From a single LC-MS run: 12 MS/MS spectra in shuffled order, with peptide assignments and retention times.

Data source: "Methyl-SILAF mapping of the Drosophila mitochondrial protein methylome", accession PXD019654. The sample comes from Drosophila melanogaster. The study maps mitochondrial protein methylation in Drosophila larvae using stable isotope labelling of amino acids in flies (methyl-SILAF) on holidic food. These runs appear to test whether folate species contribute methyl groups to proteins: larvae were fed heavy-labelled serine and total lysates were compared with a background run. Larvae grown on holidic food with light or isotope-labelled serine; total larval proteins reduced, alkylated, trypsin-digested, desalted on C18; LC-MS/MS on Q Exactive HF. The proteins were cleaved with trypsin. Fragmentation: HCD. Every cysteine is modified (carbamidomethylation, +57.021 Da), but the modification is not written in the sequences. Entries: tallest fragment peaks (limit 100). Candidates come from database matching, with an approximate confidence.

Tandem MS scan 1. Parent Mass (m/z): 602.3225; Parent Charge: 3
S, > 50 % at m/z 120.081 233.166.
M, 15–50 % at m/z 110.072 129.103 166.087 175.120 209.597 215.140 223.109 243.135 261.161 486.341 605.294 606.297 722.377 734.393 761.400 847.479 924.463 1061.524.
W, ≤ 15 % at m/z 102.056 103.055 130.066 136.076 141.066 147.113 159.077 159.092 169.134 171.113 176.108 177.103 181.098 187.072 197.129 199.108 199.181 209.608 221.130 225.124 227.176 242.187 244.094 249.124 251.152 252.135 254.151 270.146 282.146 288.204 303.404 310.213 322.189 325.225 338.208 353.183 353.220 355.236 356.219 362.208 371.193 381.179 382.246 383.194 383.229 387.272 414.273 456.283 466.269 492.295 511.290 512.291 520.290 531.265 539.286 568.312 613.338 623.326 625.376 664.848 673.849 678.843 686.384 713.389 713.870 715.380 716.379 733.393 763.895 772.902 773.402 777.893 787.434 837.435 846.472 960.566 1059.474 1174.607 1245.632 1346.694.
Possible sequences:
  IFTPTALHYCDVVIR (prob. 0.99)
Labelled peaks:
H immonium 110.072
F immonium 120.081
Y immonium 136.076
TP-CO internal 171.113
y1 175.120
TP-H2O internal 181.098
TP internal 199.108
FT-CO internal 221.130
a2 233.166
FT internal 249.124
LH internal 251.152
PTA-H2O internal 252.135
b2 261.161
PTA internal 270.146
y2 288.204
ALH internal 322.189
b3 362.208
TPTA internal 371.193
PTAL internal 383.229
y3 387.272
y4 486.341
PTALH internal 520.290
y8^2 531.265
b6-H2O 613.338
y10^2 623.326
y11-H2O^2 664.848
y11^2 673.849
y12-NH3^2 713.870
y12^2 722.377
y6 761.400
y13-H2O^2 763.895
y13^2 772.902
y13^2 iso1 773.402
y14-H2O^2 837.435
y7 924.463
y8 1061.524
y9 1174.607
y11 1346.694
tR = 111.2 min

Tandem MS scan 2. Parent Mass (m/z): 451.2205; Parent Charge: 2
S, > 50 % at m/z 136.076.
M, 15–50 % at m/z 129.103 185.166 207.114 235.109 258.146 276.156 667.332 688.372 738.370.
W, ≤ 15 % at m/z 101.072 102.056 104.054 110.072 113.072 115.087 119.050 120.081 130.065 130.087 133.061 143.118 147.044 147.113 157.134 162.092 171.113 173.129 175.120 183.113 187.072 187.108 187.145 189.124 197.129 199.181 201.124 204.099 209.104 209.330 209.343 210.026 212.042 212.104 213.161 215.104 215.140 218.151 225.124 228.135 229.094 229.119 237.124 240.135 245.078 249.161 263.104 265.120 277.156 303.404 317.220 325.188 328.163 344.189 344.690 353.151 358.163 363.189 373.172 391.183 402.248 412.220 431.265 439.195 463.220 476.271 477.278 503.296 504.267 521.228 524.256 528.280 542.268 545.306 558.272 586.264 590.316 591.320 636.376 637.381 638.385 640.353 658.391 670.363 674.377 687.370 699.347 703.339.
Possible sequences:
  YAYLDEK (prob. 0.99)
Labelled peaks:
E immonium 102.056
y1-H2O 129.103
y1-NH3 130.087
Y immonium 136.076
y1 147.113
LD-CO internal 201.124
a2 207.114
LD internal 229.119
b2 235.109
DE internal 245.078
YL-CO internal 249.161
y2-H2O 258.146
y2 276.156
YL internal 277.156
LDE internal 358.163
y3-H2O 373.172
y3 391.183
AYLD internal 463.220
y4 504.267
YLDE internal 521.228
y5 667.332
y6 738.370
tR = 65.3 min

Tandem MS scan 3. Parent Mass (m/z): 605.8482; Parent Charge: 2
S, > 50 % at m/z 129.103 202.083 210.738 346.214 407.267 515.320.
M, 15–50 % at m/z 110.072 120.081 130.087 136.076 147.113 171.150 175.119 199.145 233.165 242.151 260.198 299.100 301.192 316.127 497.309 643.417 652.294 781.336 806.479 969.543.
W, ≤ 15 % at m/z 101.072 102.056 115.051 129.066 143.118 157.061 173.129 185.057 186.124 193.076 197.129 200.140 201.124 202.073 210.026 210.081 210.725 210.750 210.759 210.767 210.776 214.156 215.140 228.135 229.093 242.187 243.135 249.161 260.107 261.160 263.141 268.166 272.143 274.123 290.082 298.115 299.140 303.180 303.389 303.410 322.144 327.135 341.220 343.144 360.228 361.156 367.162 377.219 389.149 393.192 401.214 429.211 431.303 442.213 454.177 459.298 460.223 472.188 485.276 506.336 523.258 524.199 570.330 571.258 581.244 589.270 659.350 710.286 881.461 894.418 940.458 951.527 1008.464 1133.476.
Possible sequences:
  AGIYYKPGTLK (prob. 0.99)
Labelled peaks:
a2 101.072
b2 129.066
y1-H2O 129.103
y1-NH3 130.087
Y immonium 136.076
y1 147.113
a3 214.156
b3 242.151
y2-H2O 242.187
y5-H2O^2 249.161
y2 260.198
y8^2 485.276
y5-H2O 497.309
y5 515.320
y10^2 570.330
y6 643.417
y7 806.479
y8-H2O 951.527
y8 969.543
tR = 70.2 min

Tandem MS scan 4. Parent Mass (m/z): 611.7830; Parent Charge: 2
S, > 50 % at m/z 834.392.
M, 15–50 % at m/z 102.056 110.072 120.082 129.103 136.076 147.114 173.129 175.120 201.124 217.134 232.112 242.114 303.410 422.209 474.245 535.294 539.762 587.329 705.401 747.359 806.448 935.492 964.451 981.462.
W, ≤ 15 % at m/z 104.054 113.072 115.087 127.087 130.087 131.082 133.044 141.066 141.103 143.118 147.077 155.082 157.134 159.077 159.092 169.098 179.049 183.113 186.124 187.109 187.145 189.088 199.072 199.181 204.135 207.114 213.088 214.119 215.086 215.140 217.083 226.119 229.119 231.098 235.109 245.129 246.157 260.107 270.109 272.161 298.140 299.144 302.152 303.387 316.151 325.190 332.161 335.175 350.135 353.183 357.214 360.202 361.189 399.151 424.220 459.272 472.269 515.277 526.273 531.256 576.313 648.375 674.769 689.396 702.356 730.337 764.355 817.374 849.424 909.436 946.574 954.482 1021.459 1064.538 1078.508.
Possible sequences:
  SGPFSCLNNAR (prob. 0.90)
Labelled peaks:
F immonium 120.082
C(cam) immonium 133.044
y1 175.120
a3 214.119
b3 242.114
y2 246.157
GPF internal 302.152
PFS internal 332.161
y3 360.202
y4 474.245
y9^2 539.762
y5 587.329
y6-NH3 730.337
y6 747.359
y7-NH3 817.374
y7 834.392
y8 981.462
y9 1078.508
tR = 79.7 min

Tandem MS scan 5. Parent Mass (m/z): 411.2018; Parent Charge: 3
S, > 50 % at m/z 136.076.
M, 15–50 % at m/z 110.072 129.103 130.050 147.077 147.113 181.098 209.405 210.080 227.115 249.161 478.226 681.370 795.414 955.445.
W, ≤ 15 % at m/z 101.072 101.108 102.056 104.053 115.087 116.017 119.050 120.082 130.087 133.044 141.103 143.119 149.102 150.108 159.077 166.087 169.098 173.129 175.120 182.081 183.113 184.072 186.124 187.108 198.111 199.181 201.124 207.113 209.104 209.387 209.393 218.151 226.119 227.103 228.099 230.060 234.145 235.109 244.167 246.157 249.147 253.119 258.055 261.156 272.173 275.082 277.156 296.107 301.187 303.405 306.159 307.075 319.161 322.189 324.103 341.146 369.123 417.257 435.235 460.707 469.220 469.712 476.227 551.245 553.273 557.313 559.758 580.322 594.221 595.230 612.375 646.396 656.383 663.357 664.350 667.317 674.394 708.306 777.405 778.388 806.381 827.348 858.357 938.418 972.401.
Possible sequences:
  IYCNTYRGGK (prob. 0.99)
Labelled peaks:
K immonium 101.108
y1-H2O 129.103
y1-NH3 130.087
C(cam) immonium 133.044
Y immonium 136.076
y1 147.113
y2-H2O 186.124
y2-NH3 187.108
a2 249.161
y3 261.156
b2 277.156
y4 417.257
y8-H2O^2 469.220
y8-NH3^2 469.712
y8^2 478.226
y9-NH3^2 551.245
y9^2 559.758
y5 580.322
y6-H2O 663.357
y6-NH3 664.350
y6 681.370
y7-H2O 777.405
y7-NH3 778.388
y7 795.414
y8-NH3 938.418
y8 955.445
tR = 46.5 min

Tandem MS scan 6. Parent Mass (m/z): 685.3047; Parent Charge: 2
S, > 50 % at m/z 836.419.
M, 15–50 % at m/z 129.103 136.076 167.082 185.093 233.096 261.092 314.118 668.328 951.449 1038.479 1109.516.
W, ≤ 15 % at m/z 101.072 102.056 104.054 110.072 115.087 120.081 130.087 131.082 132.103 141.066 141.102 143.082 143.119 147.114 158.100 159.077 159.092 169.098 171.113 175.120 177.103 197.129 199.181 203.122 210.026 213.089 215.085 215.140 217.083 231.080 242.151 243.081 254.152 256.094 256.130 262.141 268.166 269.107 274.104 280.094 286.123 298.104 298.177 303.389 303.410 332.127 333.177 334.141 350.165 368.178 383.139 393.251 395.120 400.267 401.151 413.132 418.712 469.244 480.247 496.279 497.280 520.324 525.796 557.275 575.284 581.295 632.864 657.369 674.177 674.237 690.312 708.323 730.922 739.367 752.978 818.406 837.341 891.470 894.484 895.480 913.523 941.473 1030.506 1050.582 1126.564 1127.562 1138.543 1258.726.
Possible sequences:
  EMASDPASTFADK (prob. 0.99)
Labelled peaks:
a1 102.056
M immonium 104.054
F immonium 120.081
y1-H2O 129.103
y1-NH3 130.087
AS-CO internal 131.082
AS-H2O internal 141.066
PA-CO internal 141.102
y1 147.114
AS internal 159.077
PA internal 169.098
DP-CO internal 185.093
DP internal 213.089
a2 233.096
b2-H2O 243.081
ASD-H2O internal 256.094
PAS internal 256.130
b2 261.092
y2 262.141
ASD internal 274.104
b3-H2O 314.118
b3 332.127
y3 333.177
FAD internal 334.141
b4-H2O 401.151
y8^2 418.712
y4 480.247
PASTFA internal 575.284
y5 581.295
y6 668.328
y7 739.367
y8-H2O 818.406
y8 836.419
y9 951.449
y10 1038.479
y11 1109.516
tR = 75.3 min

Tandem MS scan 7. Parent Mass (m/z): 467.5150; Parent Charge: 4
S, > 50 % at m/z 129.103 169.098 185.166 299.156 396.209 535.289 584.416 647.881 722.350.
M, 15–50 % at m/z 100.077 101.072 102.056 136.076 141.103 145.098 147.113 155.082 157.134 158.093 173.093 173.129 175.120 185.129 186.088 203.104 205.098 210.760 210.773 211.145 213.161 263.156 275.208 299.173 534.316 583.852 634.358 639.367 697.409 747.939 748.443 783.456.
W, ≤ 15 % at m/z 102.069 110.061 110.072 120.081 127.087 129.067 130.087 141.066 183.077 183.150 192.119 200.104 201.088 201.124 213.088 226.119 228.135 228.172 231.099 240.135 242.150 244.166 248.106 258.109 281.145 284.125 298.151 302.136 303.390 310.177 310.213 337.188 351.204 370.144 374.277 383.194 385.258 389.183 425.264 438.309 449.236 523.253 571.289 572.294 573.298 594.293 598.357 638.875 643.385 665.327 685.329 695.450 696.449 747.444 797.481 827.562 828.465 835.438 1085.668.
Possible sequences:
  ATEATVQVNRPFKLHR (prob. 0.99)
Labelled peaks:
Q immonium 101.072
E immonium 102.056
H immonium 110.072
F immonium 120.081
a2 145.098
b2-H2O 155.082
y1-NH3 158.093
b2 173.093
y1 175.120
b3-H2O 284.125
b3 302.136
y3 425.264
y8^2 534.316
y9^2 583.852
y10-NH3^2 639.367
y10^2 647.881
y11^2 697.409
y12^2 747.939
y12^2 iso1 748.443
y13^2 783.456
y6 797.481
tR = 69.6 min

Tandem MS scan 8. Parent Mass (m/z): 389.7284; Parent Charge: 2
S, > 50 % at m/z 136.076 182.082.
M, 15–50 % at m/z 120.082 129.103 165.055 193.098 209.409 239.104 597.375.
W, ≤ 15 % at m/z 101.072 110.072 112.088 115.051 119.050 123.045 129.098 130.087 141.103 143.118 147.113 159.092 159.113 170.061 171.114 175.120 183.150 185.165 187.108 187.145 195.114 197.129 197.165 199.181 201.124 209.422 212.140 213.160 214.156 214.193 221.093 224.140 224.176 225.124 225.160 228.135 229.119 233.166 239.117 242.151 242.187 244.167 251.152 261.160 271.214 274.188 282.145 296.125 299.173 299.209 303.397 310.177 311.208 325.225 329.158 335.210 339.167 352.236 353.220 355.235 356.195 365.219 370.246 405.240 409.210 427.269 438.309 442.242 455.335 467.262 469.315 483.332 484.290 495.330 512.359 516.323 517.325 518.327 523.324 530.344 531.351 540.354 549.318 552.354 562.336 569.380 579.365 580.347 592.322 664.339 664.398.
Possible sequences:
  KLQLGGY (prob. 0.95)
Labelled peaks:
Q immonium 101.072
GG internal 115.051
Y immonium 136.076
LG-CO internal 143.118
LG internal 171.114
y1 182.082
LQ-CO internal 214.156
a2 214.193
y2-H2O 221.093
b2-H2O 224.176
b2-NH3 225.160
LGG internal 228.135
b4-H2O^2 233.166
y2 239.104
LQ internal 242.151
b2 242.187
y3 296.125
QLG internal 299.173
b3-H2O 352.236
b3-NH3 353.220
LQL internal 355.235
QLGG internal 356.195
b3 370.246
y4 409.210
a4 455.335
b4 483.332
a5 512.359
b5-NH3 523.324
b5 540.354
a6 569.380
b6-H2O 579.365
b6-NH3 580.347
b6 597.375
tR = 78.0 min

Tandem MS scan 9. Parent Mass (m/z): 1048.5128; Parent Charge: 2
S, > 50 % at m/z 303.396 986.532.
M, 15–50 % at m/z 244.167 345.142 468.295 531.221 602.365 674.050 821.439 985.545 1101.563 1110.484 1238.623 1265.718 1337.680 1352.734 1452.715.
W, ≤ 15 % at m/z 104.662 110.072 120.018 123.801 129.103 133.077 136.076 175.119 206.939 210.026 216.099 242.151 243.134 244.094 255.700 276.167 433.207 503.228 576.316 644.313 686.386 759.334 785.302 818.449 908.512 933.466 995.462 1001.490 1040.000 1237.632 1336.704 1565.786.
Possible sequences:
  TNEWIDVHDPATN[Deamidated]QVVTR (prob. 0.98)
Labelled peaks:
H immonium 110.072
y1 175.119
b2 216.099
NE internal 244.094
y2 276.167
b3 345.142
a4 503.228
b4 531.221
y5 602.365
b5 644.313
b6 759.334
y7 818.449
y9 986.532
b8 995.462
prec-NH3^2 1040.000
y10 1101.563
b9 1110.484
y11 1238.623
y12 1337.680
y13 1452.715
y14 1565.786
tR = 95.4 min

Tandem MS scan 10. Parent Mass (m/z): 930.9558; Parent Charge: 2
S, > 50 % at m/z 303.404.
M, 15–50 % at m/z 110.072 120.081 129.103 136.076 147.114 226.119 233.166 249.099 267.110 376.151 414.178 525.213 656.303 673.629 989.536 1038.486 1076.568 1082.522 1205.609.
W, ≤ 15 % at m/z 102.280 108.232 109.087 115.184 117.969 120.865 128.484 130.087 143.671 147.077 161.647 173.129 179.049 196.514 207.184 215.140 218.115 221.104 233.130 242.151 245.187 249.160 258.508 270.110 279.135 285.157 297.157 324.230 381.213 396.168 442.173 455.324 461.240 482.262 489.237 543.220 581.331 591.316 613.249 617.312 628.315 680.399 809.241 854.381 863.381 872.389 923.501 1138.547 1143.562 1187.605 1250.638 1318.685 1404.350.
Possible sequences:
  EHFELESPPDVVTFSK (prob. 0.99)
Labelled peaks:
H immonium 110.072
F immonium 120.081
y1-H2O 129.103
y1-NH3 130.087
y1 147.114
b2-H2O 249.099
b2 267.110
y3 381.213
b3-H2O 396.168
b3 414.178
y4 482.262
b4-H2O 525.213
b4 543.220
y5 581.331
b5 656.303
y6 680.399
b7-H2O 854.381
b7 872.389
y9 989.536
y10 1076.568
y11-H2O 1187.605
y11 1205.609
y12 1318.685
tR = 110.5 min

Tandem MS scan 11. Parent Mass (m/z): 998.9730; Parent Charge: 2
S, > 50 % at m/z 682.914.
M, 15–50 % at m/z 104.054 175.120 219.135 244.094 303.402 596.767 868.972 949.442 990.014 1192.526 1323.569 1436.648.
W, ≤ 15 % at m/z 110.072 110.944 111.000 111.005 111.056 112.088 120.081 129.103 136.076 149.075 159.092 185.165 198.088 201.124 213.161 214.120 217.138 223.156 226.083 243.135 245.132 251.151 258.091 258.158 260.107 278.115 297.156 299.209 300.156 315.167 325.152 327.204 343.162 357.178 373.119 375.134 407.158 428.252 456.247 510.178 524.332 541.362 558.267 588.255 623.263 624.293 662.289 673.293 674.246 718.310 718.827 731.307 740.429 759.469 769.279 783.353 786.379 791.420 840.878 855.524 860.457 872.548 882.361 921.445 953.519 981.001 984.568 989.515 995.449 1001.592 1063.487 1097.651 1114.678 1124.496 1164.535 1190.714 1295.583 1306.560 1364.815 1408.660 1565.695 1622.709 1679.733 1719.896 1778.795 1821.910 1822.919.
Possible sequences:
  TREGNDLYNEMIEGGVIS (prob. 0.99)
Labelled peaks:
M immonium 104.054
R-NH3 immonium 112.088
Y immonium 136.076
y2-H2O 201.124
GGV internal 214.120
y2 219.135
EGG-H2O internal 226.083
EGG internal 244.094
b2 258.158
IEG internal 300.156
GGVI internal 327.204
NDL internal 343.162
IEGG internal 357.178
NEM internal 375.134
YNE internal 407.158
b5 558.267
b10-NH3^2 588.255
b10^2 596.767
b11^2 662.289
b6 673.293
b12^2 718.827
b13^2 783.353
b7 786.379
a8 921.445
b8 949.442
b9 1063.487
a10 1164.535
b10 1192.526
b11 1323.569
a12 1408.660
b12 1436.648
b13 1565.695
b14 1622.709
b15 1679.733
b16 1778.795
tR = 118.4 min

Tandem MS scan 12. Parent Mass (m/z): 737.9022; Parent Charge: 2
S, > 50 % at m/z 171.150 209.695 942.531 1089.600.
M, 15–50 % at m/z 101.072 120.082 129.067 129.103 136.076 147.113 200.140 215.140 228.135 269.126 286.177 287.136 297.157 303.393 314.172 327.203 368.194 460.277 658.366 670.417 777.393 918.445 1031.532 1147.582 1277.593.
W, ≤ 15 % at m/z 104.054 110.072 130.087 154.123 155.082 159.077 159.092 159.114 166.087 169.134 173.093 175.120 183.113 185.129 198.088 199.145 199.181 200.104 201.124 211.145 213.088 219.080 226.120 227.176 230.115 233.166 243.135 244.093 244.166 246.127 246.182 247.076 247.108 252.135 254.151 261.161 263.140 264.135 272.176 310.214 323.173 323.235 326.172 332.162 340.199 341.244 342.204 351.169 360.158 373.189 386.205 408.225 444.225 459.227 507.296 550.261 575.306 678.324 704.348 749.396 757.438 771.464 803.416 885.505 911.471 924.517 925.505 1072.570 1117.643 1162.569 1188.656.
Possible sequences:
  GAASVFGNTPLDVVK (prob. 0.99)
Labelled peaks:
a2 101.072
F immonium 120.082
b2 129.067
y1-H2O 129.103
y1-NH3 130.087
y1 147.113
b3 200.104
AAS internal 230.115
y2 246.182
b4-H2O 269.126
b4 287.136
DVV internal 314.172
PLD internal 326.172
b5-H2O 368.194
b5 386.205
y4 460.277
y6 670.417
y7 771.464
y8 885.505
y9-H2O 924.517
y9-NH3 925.505
y9 942.531
y10-NH3 1072.570
y10 1089.600
y11 1188.656
tR = 114.8 min